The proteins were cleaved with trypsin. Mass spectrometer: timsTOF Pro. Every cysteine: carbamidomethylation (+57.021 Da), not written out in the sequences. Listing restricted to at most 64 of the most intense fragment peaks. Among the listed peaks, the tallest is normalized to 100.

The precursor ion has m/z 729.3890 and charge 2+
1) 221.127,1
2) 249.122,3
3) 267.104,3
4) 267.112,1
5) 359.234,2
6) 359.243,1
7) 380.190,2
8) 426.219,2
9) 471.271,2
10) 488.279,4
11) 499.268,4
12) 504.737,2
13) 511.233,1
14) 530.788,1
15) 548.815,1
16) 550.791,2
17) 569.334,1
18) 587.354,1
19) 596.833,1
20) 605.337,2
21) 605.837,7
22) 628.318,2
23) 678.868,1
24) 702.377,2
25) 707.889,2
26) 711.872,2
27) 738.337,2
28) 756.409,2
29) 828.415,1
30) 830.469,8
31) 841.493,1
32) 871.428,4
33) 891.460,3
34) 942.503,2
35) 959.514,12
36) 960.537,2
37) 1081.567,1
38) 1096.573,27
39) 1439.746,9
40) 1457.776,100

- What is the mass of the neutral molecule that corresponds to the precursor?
  1456.763 Da = 2 × (m/z − 1.00728).

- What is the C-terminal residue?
  Arginine (R).

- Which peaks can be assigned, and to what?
  221.127 is a(2); 249.122 is b(2); 359.243 is y(3); 380.190 is internal LHE; 471.271 is a(4); 488.279 is y(4); 499.268 is b(4); 569.334 is y(5)-H2O; 587.354 is y(5); 605.337 is y(10)²⁺; 628.318 is b(5); 678.868 is y(11)²⁺; 702.377 is y(6); 756.409 is b(6); 830.469 is y(7); 871.428 is b(7); 942.503 is y(8)-NH3; 959.514 is y(8); 1096.573 is y(9); 1457.776 is precursor

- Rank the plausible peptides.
    TFLHEKDVEIAR	99%

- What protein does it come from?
  Glutathione reductase (CCNA_02387, A0A0H3C9N8), residues 83 to 94.